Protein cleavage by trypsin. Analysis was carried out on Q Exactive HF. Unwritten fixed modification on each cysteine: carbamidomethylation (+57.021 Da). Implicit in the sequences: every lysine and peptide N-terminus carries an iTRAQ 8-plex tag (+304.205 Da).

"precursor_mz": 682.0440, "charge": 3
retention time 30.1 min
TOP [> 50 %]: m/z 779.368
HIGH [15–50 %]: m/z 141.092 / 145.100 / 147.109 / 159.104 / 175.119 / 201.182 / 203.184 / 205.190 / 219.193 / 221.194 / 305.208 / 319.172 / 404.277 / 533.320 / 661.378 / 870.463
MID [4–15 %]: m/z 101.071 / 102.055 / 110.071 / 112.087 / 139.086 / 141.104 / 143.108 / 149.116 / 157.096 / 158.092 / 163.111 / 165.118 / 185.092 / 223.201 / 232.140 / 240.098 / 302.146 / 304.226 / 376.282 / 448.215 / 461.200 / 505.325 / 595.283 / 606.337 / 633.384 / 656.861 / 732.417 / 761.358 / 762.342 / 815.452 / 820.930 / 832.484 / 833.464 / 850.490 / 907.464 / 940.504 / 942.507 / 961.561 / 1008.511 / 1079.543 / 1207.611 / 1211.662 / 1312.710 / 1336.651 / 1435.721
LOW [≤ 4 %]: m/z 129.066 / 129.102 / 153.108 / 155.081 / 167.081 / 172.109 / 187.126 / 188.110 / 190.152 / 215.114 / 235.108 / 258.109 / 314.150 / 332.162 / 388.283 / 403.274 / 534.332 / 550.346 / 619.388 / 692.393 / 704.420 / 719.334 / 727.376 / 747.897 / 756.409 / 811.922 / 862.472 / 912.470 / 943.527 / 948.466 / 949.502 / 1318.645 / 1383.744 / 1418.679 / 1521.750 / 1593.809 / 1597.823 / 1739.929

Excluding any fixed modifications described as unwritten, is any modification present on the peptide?
No, none to report.

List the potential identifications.
* VEQATKPSFESGR | 99%

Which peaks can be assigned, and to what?
m/z 101.071: imm(Q)
m/z 102.055: imm(E)
m/z 112.087: imm(R-17)
m/z 157.096: int. PS-28
m/z 158.092: y1-17
m/z 167.081: int. PS-18
m/z 175.119: y1
m/z 185.092: int. PS
m/z 215.114: y2-17
m/z 232.140: y2
m/z 235.108: int. SF
m/z 240.098: int. EQ-18
m/z 258.109: int. EQ
m/z 302.146: y3-17
m/z 314.150: int. PSF-18
m/z 319.172: y3
m/z 332.162: int. PSF
m/z 376.282: a1
m/z 404.277: b1
m/z 448.215: y4
m/z 461.200: int. PSFE
m/z 505.325: a2
m/z 533.320: b2
m/z 595.283: y5
m/z 606.337: y8^2+
m/z 633.384: b6^2+
m/z 656.861: y9^2+
m/z 661.378: b3
m/z 704.420: a4
m/z 732.417: b4
m/z 747.897: y11-17^2+
m/z 756.409: y11^2+
m/z 761.358: y7-18
m/z 762.342: y7-17
m/z 779.368: y7
m/z 811.922: y12-18^2+
m/z 815.452: b5-18
m/z 820.930: y12^2+
m/z 833.464: b5
m/z 1211.662: y8
m/z 1312.710: y9
m/z 1383.744: y10